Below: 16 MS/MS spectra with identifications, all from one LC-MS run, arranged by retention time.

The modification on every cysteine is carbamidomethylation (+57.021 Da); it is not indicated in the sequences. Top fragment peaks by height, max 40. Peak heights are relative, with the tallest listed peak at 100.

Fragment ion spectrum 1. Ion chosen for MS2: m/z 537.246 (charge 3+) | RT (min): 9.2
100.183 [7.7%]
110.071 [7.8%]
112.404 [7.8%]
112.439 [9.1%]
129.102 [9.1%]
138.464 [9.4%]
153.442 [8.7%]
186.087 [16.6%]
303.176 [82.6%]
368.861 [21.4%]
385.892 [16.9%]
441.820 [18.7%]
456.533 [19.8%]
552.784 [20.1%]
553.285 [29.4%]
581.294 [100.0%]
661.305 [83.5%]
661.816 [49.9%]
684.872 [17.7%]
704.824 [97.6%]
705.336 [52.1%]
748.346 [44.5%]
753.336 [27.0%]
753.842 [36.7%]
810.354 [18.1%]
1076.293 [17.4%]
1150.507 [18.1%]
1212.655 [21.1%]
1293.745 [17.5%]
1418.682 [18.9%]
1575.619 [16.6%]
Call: NSSCGPPHQRADQR
Confidence: 90%
Monoisotopic mass: 1608.7175 Da
Explained intensity: 53%
Observed mass: 1608.716 Da
Fragment annotation: imm. H = 110.071, y2 = 303.176, y9^2 = 552.784, y10^2 = 581.294, y11^2 = 661.305, y12^2 = 704.824, internal-PHQRAD = 705.336, y13^2 = 748.346

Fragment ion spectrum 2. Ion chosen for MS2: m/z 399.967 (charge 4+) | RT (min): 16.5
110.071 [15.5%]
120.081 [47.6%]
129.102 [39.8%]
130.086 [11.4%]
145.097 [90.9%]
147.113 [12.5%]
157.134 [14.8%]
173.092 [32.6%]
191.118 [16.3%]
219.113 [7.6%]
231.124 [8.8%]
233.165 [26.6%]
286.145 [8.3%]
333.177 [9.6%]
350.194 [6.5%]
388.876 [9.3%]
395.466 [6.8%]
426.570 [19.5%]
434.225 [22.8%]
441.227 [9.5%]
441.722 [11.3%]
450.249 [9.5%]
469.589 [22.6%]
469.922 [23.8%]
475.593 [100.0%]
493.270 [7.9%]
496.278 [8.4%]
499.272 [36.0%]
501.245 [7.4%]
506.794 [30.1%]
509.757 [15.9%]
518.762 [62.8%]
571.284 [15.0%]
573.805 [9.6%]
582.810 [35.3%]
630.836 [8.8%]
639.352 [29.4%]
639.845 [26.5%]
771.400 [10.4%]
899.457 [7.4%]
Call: TAFLKHQSLHTGEK
Confidence: 99%
Monoisotopic mass: 1595.8420 Da
Explained intensity: 78%
Observed mass: 1595.839 Da
Fragment annotation: imm. H = 110.071, imm. F = 120.081, y1-18 = 129.102, y1-17 = 130.086, a2 = 145.097, y1 = 147.113, b2 = 173.092, internal-AF-28 = 191.118, internal-AF = 219.113, y5^2 = 286.145, y3 = 333.177, y10^3 = 388.876, precursor-18^4 = 395.466, y11^3 = 426.570, y4 = 434.225, y8-18^2 = 441.227, y8-17^2 = 441.722, y12^3 = 475.593, y13^3 = 499.272, y9-18^2 = 509.757, y9^2 = 518.762, y5 = 571.284, b10-17^2 = 573.805, y10^2 = 582.810, y11-17^2 = 630.836, y11^2 = 639.352, y7 = 771.400, y8 = 899.457

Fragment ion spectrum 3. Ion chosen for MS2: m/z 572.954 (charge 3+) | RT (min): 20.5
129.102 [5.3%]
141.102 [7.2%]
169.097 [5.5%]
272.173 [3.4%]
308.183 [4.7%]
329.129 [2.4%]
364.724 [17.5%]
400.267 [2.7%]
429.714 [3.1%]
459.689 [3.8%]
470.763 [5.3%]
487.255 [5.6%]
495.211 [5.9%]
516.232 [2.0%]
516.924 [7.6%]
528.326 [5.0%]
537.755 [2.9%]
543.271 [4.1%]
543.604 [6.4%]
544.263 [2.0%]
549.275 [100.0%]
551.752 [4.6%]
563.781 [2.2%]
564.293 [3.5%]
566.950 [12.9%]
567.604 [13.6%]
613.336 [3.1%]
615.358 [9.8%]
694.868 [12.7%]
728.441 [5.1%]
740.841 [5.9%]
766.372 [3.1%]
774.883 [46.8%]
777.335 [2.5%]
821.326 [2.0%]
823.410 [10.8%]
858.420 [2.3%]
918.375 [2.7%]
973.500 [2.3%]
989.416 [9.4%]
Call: APCYREPDLSQKPR
Confidence: 99%
Monoisotopic mass: 1715.8413 Da
Explained intensity: 80%
Observed mass: 1715.840 Da
Fragment annotation: a2 = 141.102, b2 = 169.097, y2 = 272.173, y5^2 = 308.183, b3 = 329.129, y6^2 = 364.724, y3 = 400.267, y8^2 = 470.763, b8^2 = 495.211, y12^3 = 516.924, y4 = 528.326, y13^3 = 549.275, b9^2 = 551.752, precursor-18^3 = 566.950, y10^2 = 613.336, y5 = 615.358, y11^2 = 694.868, y6 = 728.441, y12-17^2 = 766.372, y12^2 = 774.883, b6 = 777.335, y13^2 = 823.410, b8 = 989.416

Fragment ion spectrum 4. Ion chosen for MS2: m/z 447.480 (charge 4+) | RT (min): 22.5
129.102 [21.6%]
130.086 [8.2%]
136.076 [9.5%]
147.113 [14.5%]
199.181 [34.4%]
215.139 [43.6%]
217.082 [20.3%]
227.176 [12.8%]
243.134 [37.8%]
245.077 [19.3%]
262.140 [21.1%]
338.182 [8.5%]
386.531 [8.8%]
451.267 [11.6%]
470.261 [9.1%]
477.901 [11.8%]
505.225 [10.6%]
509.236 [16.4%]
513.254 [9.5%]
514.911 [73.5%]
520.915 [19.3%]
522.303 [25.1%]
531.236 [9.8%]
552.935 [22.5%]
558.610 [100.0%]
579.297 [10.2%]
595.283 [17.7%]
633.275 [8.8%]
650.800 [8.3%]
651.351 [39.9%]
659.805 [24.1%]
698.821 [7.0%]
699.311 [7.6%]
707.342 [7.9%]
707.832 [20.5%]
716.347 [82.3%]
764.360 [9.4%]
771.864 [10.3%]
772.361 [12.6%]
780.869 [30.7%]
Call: ILEIEKHYQQNEDK
Confidence: 99%
Monoisotopic mass: 1785.8897 Da
Explained intensity: 69%
Observed mass: 1785.891 Da
Fragment annotation: y1-18 = 129.102, y1-17 = 130.086, imm. Y = 136.076, y1 = 147.113, a2 = 199.181, internal-LE-28 = 215.139, internal-ED-28 = 217.082, b2 = 227.176, internal-LE = 243.134, internal-ED = 245.077, y2 = 262.140, y11^3 = 477.901, y4 = 505.225, y12^3 = 520.915, y8^2 = 531.236, y13^3 = 558.610, y9^2 = 595.283, y10-18^2 = 650.800, y10^2 = 659.805, y11-18^2 = 707.342, y11-17^2 = 707.832, y11^2 = 716.347, y12-18^2 = 771.864, y12-17^2 = 772.361, y12^2 = 780.869

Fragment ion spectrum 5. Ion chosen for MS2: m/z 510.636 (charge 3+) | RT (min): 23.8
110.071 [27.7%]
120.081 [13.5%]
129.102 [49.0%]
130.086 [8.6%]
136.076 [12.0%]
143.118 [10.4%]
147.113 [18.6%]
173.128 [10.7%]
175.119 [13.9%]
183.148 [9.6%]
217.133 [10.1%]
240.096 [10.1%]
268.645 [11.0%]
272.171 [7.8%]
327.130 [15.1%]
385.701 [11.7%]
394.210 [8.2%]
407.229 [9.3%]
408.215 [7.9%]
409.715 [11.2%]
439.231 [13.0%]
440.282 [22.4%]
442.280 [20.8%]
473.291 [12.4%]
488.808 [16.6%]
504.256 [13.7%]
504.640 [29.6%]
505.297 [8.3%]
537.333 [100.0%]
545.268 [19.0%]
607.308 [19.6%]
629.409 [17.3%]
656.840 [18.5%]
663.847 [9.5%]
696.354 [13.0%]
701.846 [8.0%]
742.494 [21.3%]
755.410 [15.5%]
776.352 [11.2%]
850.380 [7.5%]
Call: QQSIPPHLAARALK
Confidence: 90%
Monoisotopic mass: 1528.8838 Da
Explained intensity: 49%
Observed mass: 1528.886 Da
Fragment annotation: imm. H = 110.071, y1-18 = 129.102, y1-17 = 130.086, y1 = 147.113, b2-17 = 240.096, b3-17 = 327.130, b7-18^2 = 385.701, b4-18 = 439.231, y8^2 = 440.282, y9^2 = 488.808, y10^2 = 537.333, y6 = 629.409, y7 = 742.494

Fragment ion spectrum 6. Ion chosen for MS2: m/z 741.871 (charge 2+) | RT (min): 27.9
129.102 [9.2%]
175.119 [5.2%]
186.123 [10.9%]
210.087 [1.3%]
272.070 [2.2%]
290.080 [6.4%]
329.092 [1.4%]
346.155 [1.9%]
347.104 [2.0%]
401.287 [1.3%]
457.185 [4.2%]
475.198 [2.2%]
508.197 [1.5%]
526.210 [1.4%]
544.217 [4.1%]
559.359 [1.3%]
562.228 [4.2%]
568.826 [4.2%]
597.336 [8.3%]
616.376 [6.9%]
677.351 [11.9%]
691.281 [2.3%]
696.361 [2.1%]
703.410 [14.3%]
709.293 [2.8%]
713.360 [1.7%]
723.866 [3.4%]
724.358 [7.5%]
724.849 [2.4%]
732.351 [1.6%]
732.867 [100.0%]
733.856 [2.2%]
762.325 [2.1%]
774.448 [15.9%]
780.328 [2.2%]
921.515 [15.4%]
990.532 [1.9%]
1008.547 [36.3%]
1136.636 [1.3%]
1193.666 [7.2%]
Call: ECGKSFASGSALIR
Confidence: 99%
Monoisotopic mass: 1481.7297 Da
Explained intensity: 89%
Observed mass: 1481.727 Da
Fragment annotation: y1 = 175.119, internal-GK = 186.123, b2-18 = 272.070, b2 = 290.080, b3-18 = 329.092, internal-CGK = 346.155, b3 = 347.104, y3 = 401.287, b4-18 = 457.185, b4 = 475.198, b5-18 = 544.217, y5 = 559.359, b5 = 562.228, y11^2 = 568.826, y12^2 = 597.336, y6 = 616.376, y13^2 = 677.351, b6-18 = 691.281, y7 = 703.410, b6 = 709.293, precursor-18^2 = 732.867, b7-18 = 762.325, y8 = 774.448, b7 = 780.328, y9 = 921.515, y10-18 = 990.532, y10 = 1008.547, y11 = 1136.636, y12 = 1193.666

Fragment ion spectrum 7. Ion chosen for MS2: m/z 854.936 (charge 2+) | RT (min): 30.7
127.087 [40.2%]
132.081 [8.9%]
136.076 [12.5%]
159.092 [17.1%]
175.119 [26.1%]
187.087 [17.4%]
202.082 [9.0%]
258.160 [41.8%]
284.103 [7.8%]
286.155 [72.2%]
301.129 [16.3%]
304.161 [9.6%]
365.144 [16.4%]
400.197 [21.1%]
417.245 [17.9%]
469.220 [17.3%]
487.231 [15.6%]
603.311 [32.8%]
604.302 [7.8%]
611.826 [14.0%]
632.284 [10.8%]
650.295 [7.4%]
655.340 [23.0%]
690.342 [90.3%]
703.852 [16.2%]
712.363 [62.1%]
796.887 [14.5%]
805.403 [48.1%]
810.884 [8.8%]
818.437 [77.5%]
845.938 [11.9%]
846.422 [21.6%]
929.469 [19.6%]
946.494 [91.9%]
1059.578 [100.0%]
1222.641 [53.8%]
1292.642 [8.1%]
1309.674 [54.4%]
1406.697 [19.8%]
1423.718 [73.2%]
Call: VWNSYLQKSGEIER
Confidence: 99%
Monoisotopic mass: 1707.8580 Da
Explained intensity: 92%
Observed mass: 1707.857 Da
Fragment annotation: imm. Y = 136.076, imm. W = 159.092, y1 = 175.119, internal-NS = 202.082, a2 = 258.160, b2 = 286.155, internal-WN = 301.129, y2 = 304.161, internal-NSY = 365.144, b3 = 400.197, y3 = 417.245, b4-18 = 469.220, b4 = 487.231, y5 = 603.311, y10^2 = 611.826, b5-18 = 632.284, b5 = 650.295, y11^2 = 655.340, y6 = 690.342, y12-17^2 = 703.852, y12^2 = 712.363, y13-17^2 = 796.887, y13^2 = 805.403, y7 = 818.437, precursor-18^2 = 845.938, precursor-17^2 = 846.422, y8-17 = 929.469, y8 = 946.494, y9 = 1059.578, y10 = 1222.641, y11 = 1309.674, y12-17 = 1406.697, y12 = 1423.718

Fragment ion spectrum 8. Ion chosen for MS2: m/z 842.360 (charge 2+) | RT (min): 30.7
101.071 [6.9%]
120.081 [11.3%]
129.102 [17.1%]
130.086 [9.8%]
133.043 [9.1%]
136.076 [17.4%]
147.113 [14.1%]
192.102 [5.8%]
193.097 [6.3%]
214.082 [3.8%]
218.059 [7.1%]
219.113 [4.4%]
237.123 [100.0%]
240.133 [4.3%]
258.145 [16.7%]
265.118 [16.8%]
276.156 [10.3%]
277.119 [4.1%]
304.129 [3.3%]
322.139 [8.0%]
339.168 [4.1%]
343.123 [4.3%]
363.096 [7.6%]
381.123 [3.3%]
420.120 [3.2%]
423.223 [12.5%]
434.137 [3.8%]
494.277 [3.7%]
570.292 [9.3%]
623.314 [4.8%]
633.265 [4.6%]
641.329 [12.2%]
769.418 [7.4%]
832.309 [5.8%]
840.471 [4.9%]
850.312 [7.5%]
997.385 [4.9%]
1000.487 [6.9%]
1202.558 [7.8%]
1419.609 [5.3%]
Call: TYGCSDCAKAFFEK
Confidence: 99%
Monoisotopic mass: 1682.7069 Da
Explained intensity: 85%
Observed mass: 1682.705 Da
Fragment annotation: imm. F = 120.081, y1-18 = 129.102, y1-17 = 130.086, imm. C(cam) = 133.043, imm. Y = 136.076, y1 = 147.113, internal-GC = 218.059, internal-AF = 219.113, a2 = 237.123, y2-18 = 258.145, b2 = 265.118, y2 = 276.156, internal-FE = 277.119, b3-18 = 304.129, b3 = 322.139, internal-CSD = 363.096, internal-YGC = 381.123, internal-GCSD = 420.120, y3 = 423.223, internal-SDCA = 434.137, internal-KAFF = 494.277, y4 = 570.292, y5-18 = 623.314, y5 = 641.329, y6 = 769.418, y7 = 840.471, y8 = 1000.487, y10 = 1202.558, y12 = 1419.609

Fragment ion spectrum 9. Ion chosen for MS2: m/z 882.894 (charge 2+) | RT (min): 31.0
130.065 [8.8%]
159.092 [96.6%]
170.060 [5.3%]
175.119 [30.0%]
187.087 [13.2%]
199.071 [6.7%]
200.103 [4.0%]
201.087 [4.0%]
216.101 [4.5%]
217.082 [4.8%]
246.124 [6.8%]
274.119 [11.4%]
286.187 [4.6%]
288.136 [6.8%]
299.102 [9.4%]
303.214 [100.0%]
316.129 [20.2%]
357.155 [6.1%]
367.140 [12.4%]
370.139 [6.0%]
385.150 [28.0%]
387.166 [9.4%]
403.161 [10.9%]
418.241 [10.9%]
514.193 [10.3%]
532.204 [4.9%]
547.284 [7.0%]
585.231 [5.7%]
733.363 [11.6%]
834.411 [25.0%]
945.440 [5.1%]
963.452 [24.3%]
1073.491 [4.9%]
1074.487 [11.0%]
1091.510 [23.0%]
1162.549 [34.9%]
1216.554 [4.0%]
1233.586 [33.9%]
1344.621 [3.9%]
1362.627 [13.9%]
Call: ESWEAAQETWEDKR
Confidence: 99%
Monoisotopic mass: 1763.7751 Da
Explained intensity: 90%
Observed mass: 1763.773 Da
Fragment annotation: imm. W = 159.092, y1 = 175.119, b2-18 = 199.071, internal-AQ = 200.103, internal-EA = 201.087, b2 = 217.082, internal-SW-28 = 246.124, internal-SW = 274.119, y2-17 = 286.187, internal-TW = 288.136, y2 = 303.214, internal-WE = 316.129, b3-18 = 385.150, internal-WEA = 387.166, b3 = 403.161, y3 = 418.241, b4-18 = 514.193, b4 = 532.204, y4 = 547.284, b5-18 = 585.231, y5 = 733.363, y6 = 834.411, y7-18 = 945.440, y7 = 963.452, y8-18 = 1073.491, y8-17 = 1074.487, y8 = 1091.510, y9 = 1162.549, y10-17 = 1216.554, y10 = 1233.586, y11-18 = 1344.621, y11 = 1362.627

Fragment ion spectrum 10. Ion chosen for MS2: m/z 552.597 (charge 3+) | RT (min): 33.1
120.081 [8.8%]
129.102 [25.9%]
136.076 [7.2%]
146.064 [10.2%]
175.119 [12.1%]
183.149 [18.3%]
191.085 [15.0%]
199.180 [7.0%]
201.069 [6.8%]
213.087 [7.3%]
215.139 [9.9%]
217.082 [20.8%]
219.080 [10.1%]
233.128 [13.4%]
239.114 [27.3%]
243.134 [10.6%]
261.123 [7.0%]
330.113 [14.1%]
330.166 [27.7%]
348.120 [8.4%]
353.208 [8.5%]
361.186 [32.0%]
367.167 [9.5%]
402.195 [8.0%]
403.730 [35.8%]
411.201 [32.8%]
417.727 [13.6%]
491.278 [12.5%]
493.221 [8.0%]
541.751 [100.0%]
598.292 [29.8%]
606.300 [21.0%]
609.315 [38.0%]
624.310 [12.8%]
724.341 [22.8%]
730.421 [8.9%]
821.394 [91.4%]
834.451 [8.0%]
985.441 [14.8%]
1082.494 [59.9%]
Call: MSEILPYSEDKMGR
Confidence: 99%
Monoisotopic mass: 1654.7695 Da
Explained intensity: 42%
Observed mass: 1654.769 Da
Fragment annotation: imm. Y = 136.076, y1 = 175.119, a2 = 191.085, b2-18 = 201.069, b2 = 219.080, b3-18 = 330.113, internal-SEI = 330.166, b3 = 348.120, y4 = 491.278, y8^2 = 493.221, y9^2 = 541.751, y10^2 = 598.292, y5 = 606.300, y8 = 985.441, y9 = 1082.494

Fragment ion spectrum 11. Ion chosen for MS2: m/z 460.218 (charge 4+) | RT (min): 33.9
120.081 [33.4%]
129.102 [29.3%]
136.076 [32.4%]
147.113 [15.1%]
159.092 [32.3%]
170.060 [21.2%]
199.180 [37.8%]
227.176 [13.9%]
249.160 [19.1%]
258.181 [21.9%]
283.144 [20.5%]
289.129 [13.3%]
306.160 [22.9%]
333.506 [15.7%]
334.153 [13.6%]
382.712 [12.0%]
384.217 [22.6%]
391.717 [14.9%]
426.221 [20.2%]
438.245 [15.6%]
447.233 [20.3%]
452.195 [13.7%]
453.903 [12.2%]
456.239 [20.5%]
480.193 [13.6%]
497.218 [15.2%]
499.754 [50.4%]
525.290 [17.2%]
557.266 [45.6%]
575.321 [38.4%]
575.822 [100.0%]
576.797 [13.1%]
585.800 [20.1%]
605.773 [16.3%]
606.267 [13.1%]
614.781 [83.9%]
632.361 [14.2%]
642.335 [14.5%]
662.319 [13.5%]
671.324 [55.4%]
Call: WFYLDDSEEKVHNR
Confidence: 99%
Monoisotopic mass: 1836.8431 Da
Explained intensity: 54%
Observed mass: 1836.843 Da
Fragment annotation: imm. F = 120.081, imm. Y = 136.076, imm. W = 159.092, a2 = 306.160, y8^3 = 333.506, b2 = 334.153, y6-18^2 = 382.712, y6^2 = 391.717, y3 = 426.221, y7-18^2 = 447.233, y7^2 = 456.239, b3 = 497.218, y8^2 = 499.754, y4 = 525.290, y9^2 = 557.266, y10-18^2 = 605.773, y10-17^2 = 606.267, y10^2 = 614.781, y11-18^2 = 662.319, y11^2 = 671.324

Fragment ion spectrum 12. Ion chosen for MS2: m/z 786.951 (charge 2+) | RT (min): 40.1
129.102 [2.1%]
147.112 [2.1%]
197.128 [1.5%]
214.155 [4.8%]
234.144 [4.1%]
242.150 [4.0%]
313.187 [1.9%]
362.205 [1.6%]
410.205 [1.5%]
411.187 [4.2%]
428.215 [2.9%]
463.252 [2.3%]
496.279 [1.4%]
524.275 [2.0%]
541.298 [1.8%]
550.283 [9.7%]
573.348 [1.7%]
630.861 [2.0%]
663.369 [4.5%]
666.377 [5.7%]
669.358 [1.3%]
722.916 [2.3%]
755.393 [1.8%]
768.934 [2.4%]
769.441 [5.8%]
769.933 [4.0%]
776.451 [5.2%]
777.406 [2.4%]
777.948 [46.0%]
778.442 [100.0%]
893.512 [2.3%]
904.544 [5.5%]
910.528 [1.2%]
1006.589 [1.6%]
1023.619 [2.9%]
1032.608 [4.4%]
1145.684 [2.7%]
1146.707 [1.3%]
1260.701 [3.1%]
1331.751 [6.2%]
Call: QLADLQKLISTQSK
Confidence: 99%
Monoisotopic mass: 1571.8883 Da
Explained intensity: 92%
Observed mass: 1571.887 Da
Fragment annotation: y1-18 = 129.102, y1 = 147.112, a2 = 214.155, y2 = 234.144, b2 = 242.150, b3 = 313.187, y3 = 362.205, b4-18 = 410.205, b4-17 = 411.187, b4 = 428.215, y4 = 463.252, b5-17 = 524.275, b5 = 541.298, y5 = 550.283, y10^2 = 573.348, y11^2 = 630.861, y6 = 663.369, y12^2 = 666.377, b6 = 669.358, y13^2 = 722.916, y7 = 776.451, precursor-18^2 = 777.948, precursor-17^2 = 778.442, b8-17 = 893.512, y8 = 904.544, b8 = 910.528, b9-17 = 1006.589, b9 = 1023.619, y9 = 1032.608, y10 = 1145.684, y11 = 1260.701, y12 = 1331.751

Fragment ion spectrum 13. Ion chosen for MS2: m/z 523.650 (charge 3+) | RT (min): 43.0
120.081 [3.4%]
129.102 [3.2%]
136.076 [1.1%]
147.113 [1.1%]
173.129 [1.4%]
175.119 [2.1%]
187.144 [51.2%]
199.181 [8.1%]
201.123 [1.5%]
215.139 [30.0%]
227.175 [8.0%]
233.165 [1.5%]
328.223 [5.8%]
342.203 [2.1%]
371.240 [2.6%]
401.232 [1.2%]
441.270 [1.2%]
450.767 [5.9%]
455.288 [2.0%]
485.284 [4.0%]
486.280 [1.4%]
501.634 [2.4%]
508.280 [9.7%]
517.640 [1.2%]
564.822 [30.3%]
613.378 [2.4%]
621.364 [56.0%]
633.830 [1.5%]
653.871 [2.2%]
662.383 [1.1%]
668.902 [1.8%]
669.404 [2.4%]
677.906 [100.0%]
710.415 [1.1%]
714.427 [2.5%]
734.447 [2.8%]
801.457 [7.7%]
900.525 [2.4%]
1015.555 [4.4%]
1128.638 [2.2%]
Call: TLILLDVSTKNPVR
Confidence: 99%
Monoisotopic mass: 1567.9297 Da
Explained intensity: 94%
Observed mass: 1567.928 Da
Fragment annotation: y1 = 175.119, a2 = 187.144, internal-LI-28 = 199.181, b2 = 215.139, internal-LI = 227.175, b3 = 328.223, internal-LLD = 342.203, y3 = 371.240, y7^2 = 401.232, internal-LLDV = 441.270, y8^2 = 450.767, internal-ILLD = 455.288, y4 = 485.284, y9^2 = 508.280, y10^2 = 564.822, y5 = 613.378, y11^2 = 621.364, y12-18^2 = 668.902, y12-18^2 isotope = 669.404, y12^2 = 677.906, y6 = 714.427, y13^2 = 734.447, y7 = 801.457, y8 = 900.525, y9 = 1015.555, y10 = 1128.638

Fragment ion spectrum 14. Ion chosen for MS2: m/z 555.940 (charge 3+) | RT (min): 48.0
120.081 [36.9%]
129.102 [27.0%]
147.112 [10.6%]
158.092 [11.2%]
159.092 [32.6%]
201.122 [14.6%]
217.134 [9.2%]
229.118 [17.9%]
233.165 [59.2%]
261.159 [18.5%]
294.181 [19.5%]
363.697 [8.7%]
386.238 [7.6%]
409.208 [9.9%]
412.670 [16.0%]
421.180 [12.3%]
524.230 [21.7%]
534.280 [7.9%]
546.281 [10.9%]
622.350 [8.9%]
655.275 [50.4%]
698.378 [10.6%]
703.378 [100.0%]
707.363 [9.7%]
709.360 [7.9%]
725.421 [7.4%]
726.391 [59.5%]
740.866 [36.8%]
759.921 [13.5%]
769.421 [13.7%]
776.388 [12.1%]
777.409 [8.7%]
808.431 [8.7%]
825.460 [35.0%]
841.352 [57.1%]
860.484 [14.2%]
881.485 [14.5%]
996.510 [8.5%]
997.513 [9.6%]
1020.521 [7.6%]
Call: NALRAAEVWMDDFK
Confidence: 99%
Monoisotopic mass: 1664.7981 Da
Explained intensity: 60%
Observed mass: 1664.798 Da
Fragment annotation: imm. F = 120.081, y1-18 = 129.102, y1 = 147.112, a2 = 158.092, imm. W = 159.092, internal-EV-28 = 201.122, internal-EV = 229.118, y2 = 294.181, b7^2 = 363.697, y3 = 409.208, y6-17^2 = 412.670, y6^2 = 421.180, y4 = 524.230, y5 = 655.275, b7-17 = 709.360, b7 = 726.391, y12^2 = 740.866, y13^2 = 776.388, b8-17 = 808.431, b8 = 825.460, y6 = 841.352

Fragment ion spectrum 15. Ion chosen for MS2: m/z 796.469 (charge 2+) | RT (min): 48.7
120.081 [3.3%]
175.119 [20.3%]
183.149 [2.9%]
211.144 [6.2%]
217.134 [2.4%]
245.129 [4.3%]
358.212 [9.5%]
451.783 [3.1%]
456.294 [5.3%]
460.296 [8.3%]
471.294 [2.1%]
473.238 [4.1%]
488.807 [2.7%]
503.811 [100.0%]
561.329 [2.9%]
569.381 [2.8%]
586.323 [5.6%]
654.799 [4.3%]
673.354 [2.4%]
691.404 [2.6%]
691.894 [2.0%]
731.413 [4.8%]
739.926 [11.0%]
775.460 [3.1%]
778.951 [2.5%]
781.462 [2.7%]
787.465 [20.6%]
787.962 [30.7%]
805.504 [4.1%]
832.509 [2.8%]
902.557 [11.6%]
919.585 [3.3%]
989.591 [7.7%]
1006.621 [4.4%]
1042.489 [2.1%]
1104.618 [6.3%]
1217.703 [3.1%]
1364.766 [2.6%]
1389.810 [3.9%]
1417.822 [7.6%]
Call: LPFLDSPPRLPALR
Confidence: 99%
Monoisotopic mass: 1590.9246 Da
Explained intensity: 92%
Observed mass: 1590.923 Da
Fragment annotation: imm. F = 120.081, y1 = 175.119, a2 = 183.149, b2 = 211.144, internal-PF-28 = 217.134, internal-PF = 245.129, b3 = 358.212, y8-17^2 = 451.783, y4 = 456.294, y8^2 = 460.296, b4 = 471.294, internal-PFLD = 473.238, y9^2 = 503.811, y10^2 = 561.329, y5 = 569.381, b5 = 586.323, b6 = 673.354, y12^2 = 691.404, y13-17^2 = 731.413, y13^2 = 739.926, precursor-18^2 = 787.465, precursor-17^2 = 787.962, y7-17 = 805.504, y8-17 = 902.557, y8 = 919.585, y9-17 = 989.591, y9 = 1006.621, y10-17 = 1104.618, y11-17 = 1217.703, y12-17 = 1364.766, b13 = 1417.822

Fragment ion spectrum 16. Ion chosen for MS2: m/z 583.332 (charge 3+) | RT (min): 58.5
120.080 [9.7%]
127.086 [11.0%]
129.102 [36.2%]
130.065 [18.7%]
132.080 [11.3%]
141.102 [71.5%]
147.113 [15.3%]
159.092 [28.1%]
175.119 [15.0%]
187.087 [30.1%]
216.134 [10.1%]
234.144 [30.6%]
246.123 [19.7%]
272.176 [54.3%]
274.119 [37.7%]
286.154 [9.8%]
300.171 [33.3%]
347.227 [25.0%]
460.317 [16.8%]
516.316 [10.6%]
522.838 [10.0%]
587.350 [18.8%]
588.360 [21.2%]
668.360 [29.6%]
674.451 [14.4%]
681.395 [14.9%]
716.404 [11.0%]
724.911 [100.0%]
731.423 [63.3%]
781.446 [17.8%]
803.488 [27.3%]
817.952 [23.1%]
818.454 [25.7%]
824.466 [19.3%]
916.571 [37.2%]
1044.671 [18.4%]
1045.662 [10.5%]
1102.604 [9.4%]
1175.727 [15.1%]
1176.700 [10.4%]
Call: LWSWMKLETIILSK
Confidence: 99%
Monoisotopic mass: 1746.9742 Da
Explained intensity: 63%
Observed mass: 1746.974 Da
Fragment annotation: y1-18 = 129.102, y1 = 147.113, imm. W = 159.092, y2-18 = 216.134, y2 = 234.144, internal-WS-28 = 246.123, a2 = 272.176, internal-WS = 274.119, b2 = 300.171, y3 = 347.227, y4 = 460.317, y9^2 = 522.838, y10^2 = 588.360, y6 = 674.451, y11^2 = 681.395, y12-17^2 = 716.404, y12^2 = 724.911, y7 = 803.488, y13^2 = 817.952, y13^2 isotope = 818.454, y8 = 916.571, y9 = 1044.671, y10 = 1175.727

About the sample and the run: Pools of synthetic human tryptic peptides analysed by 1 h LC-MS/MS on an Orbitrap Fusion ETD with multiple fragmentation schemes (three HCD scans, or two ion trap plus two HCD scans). Sample details: run type: standard. Fragmentation method: HCD. Sample: chemically synthesised peptides.